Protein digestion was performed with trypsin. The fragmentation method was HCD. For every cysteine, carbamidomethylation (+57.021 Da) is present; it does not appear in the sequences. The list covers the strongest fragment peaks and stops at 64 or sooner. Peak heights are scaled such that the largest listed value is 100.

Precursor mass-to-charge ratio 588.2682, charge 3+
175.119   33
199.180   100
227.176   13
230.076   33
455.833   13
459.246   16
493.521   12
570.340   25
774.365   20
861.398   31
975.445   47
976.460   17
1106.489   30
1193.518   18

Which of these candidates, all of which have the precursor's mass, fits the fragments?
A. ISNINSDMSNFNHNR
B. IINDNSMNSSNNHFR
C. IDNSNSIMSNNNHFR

B - IINDNSMNSSNNHFR.

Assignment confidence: 99%
What each peak is: {"y1": 175.119, "a2": 199.180, "b2": 227.176, "ND internal": 230.076, "y3": 459.246, "y6": 774.365, "y7": 861.398, "y8": 975.445, "y8 isotope": 976.460, "y9": 1106.489, "y10": 1193.518}